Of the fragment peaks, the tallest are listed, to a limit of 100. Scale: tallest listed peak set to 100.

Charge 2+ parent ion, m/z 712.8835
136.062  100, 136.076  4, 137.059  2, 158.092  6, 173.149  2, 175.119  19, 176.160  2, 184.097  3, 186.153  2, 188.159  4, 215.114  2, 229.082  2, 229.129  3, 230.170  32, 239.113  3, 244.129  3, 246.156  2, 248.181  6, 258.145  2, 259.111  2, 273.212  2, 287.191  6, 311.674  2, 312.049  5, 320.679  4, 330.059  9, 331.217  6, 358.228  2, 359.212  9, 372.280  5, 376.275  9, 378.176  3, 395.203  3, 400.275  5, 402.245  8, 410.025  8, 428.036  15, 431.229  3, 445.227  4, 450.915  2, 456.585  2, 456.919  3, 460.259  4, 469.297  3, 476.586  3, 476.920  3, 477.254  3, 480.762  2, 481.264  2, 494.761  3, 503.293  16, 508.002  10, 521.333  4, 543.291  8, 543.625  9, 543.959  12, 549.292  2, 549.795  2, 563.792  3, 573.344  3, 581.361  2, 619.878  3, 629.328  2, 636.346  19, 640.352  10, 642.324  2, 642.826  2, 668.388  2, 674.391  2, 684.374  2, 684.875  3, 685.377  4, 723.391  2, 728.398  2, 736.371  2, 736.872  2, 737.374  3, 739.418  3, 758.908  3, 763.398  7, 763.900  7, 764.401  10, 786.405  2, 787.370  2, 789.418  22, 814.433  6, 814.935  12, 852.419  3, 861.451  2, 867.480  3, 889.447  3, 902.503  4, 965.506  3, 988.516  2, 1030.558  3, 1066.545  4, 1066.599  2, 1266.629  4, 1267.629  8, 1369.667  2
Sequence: [TMT6plex]-ETLTDIQYGR (0.99)
Mods: a TMT 6/10/11-plex tag on the N-terminus | Chemical formula: C59[13C]4H102N15[15N]O21 | Bonds covered: 8 of 9 | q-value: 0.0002 | Measured neutral mass: 1423.752 Da | Order taken from the database: Y8-G9
Fragment matches: whole tag = 230.170, b5 = 789.418, y1 = 175.119, y5 = 636.346, b1 = 359.212, a1 = 331.217, y1-NH3 = 158.092, b6 = 902.503, y9 = 1066.545, b2 = 460.259, imm(Y) = 136.076, y3 = 395.203, b3 = 573.344, y7 = 852.419, b7 = 1030.558, y8 = 965.506, y3-NH3 = 378.176, b4 = 674.391, y2-NH3 = 215.114

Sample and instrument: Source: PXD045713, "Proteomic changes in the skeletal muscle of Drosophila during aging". Species sampled: Drosophila melanogaster. Sample conditions: run type: fraction series; strain: w1118; material: thorax (skeletal muscle), male; mixed conditions: age 1 week and 8 weeks; fraction: 8. The peptides result from digestion with trypsin. MS instrument: Orbitrap Fusion | fragmentation: HCD.